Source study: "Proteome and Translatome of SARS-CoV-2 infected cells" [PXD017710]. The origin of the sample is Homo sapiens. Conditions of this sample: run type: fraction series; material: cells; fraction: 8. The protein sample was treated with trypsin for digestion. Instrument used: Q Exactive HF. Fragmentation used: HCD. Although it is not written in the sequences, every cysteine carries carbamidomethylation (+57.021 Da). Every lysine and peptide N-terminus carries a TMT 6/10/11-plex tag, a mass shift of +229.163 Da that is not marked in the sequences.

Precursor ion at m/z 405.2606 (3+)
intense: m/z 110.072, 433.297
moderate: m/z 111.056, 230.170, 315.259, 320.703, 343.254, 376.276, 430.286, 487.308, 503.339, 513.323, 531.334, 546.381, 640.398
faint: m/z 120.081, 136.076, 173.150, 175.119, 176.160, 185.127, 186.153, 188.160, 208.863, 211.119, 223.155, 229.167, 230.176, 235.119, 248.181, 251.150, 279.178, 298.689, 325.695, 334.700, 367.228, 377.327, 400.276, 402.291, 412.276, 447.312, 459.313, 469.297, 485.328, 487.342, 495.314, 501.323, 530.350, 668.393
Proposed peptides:
1. LSTHLGK | very strong
Formula: C49[13C]8H98N12[15N]2O14; Calculated monoisotopic mass: 1212.7596 Da; From protein: Transmembrane protein 65 (TMEM65, Q6PI78); Protein positions: 203-209; Organism: Homo sapiens; Neutral mass: 1212.760 Da; Residues the ladder does not order: none
Peak assignments: H immonium 110.072 | internal-HL-CO 223.155 | intact tag 230.170 | internal-HL 251.150 | a1+ 315.259 | b4-H2O++ 325.695 | b4++ 334.700 | b1+ 343.254 | y1+ 376.276 | a2+ 402.291 | b2-H2O+ 412.276 | b2+ 430.286 | y2+ 433.297 | a3+ 503.339 | b3-H2O+ 513.323 | b3+ 531.334 | y3+ 546.381 | a4+ 640.398 | b4+ 668.393